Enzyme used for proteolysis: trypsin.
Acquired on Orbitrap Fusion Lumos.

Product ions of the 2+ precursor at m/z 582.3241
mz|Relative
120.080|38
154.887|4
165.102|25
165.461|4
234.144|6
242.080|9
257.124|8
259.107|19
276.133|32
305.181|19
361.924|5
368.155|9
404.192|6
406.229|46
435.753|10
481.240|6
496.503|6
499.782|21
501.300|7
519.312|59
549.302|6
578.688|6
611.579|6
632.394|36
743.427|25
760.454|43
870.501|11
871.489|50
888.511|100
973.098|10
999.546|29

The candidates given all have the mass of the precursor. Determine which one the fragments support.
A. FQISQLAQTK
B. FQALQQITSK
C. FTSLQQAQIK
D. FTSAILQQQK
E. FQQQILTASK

E, namely FQQQILTASK. For the b and y ions, the match counts are 2 for A, 3 for B, 0 for C, 0 for D and 9 for E.

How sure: 99%
Ion assignments:
m/z 234.144: y2
m/z 305.181: y3
m/z 406.229: y4
m/z 519.312: y5
m/z 632.394: y6
m/z 760.454: y7
m/z 888.511: y8
m/z 276.133: b2
m/z 404.192: b3
m/z 501.300: y5-H2O
m/z 743.427: y7-NH3
m/z 870.501: y8-H2O
m/z 871.489: y8-NH3
m/z 435.753: y8-H2O++
m/z 999.546: y9-NH3
m/z 499.782: y9-H2O++
m/z 259.107: b2-NH3
m/z 257.124: QQ internal
m/z 120.080: immonium F